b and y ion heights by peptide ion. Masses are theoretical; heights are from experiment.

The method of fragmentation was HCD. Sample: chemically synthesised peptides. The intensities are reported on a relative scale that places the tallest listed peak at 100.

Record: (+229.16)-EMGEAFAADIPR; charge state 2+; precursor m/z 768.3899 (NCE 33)
mz=175.119; rel=36; annotation=y1
mz=272.172; rel=25; annotation=y2
mz=359.213; rel=27; annotation=b1
mz=385.256; rel=100; annotation=y3
mz=490.253; rel=12; annotation=b2
mz=676.317; rel=11; annotation=b4
mz=747.354; rel=28; annotation=b5
mz=860.462; rel=7; annotation=y8
mz=894.423; rel=9; annotation=b6
mz=965.460; rel=6; annotation=b7
mz=1046.526; rel=8; annotation=y10
mz=1151.524; rel=64; annotation=b9
mz=1177.567; rel=10; annotation=y11
mz=1264.608; rel=8; annotation=b10

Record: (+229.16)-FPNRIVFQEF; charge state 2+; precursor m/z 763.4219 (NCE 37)
mz=166.086; rel=20; annotation=y1
mz=295.129; rel=2; annotation=y2
mz=377.239; rel=75; annotation=b1
mz=423.187; rel=3; annotation=y3
mz=429.263; rel=7; annotation=b5++
mz=474.291; rel=3; annotation=b2
mz=478.798; rel=13; annotation=b6++
mz=552.332; rel=14; annotation=b7++
mz=588.334; rel=8; annotation=b3
mz=616.361; rel=33; annotation=b8++
mz=680.882; rel=26; annotation=b9++
mz=744.435; rel=6; annotation=b4
mz=857.519; rel=4; annotation=b5
mz=938.509; rel=7; annotation=y7
mz=956.588; rel=13; annotation=b6
mz=1052.552; rel=4; annotation=y8
mz=1103.656; rel=12; annotation=b7
mz=1149.605; rel=100; annotation=y9
mz=1231.715; rel=5; annotation=b8
mz=1360.757; rel=2; annotation=b9

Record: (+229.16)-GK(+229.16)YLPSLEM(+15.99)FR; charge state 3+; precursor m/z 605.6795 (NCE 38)
mz=175.119; rel=34; annotation=y1
mz=287.192; rel=4; annotation=b1
mz=322.187; rel=12; annotation=y2
mz=322.728; rel=15; annotation=b2++
mz=404.260; rel=60; annotation=b3++
mz=448.221; rel=2; annotation=y7++
mz=460.802; rel=100; annotation=b4++
mz=469.223; rel=4; annotation=y3
mz=509.328; rel=4; annotation=b5++
mz=552.845; rel=57; annotation=b6++
mz=598.265; rel=1; annotation=y4
mz=609.387; rel=34; annotation=b7++
mz=644.450; rel=3; annotation=b2
mz=673.908; rel=57; annotation=b8++
mz=747.426; rel=4; annotation=b9++
mz=807.513; rel=5; annotation=b3
mz=895.434; rel=9; annotation=y7
mz=920.597; rel=6; annotation=b4
mz=1104.682; rel=1; annotation=b6

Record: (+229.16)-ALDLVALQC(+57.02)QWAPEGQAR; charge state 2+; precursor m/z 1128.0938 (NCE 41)
mz=175.119; rel=13; annotation=y1
mz=246.156; rel=3; annotation=y2
mz=301.207; rel=36; annotation=b1
mz=374.215; rel=1; annotation=y3
mz=414.291; rel=13; annotation=b2
mz=431.236; rel=22; annotation=y4
mz=529.318; rel=100; annotation=b3
mz=560.279; rel=1; annotation=y5
mz=642.402; rel=34; annotation=b4
mz=657.331; rel=14; annotation=y6
mz=728.369; rel=7; annotation=y7
mz=741.471; rel=25; annotation=b5
mz=812.508; rel=20; annotation=b6
mz=914.448; rel=4; annotation=y8
mz=925.592; rel=6; annotation=b7
mz=1042.506; rel=1; annotation=y9
mz=1053.651; rel=2; annotation=b8
mz=1202.537; rel=2; annotation=y10
mz=1330.596; rel=2; annotation=y11
mz=1443.680; rel=2; annotation=y12
mz=1514.717; rel=2; annotation=y13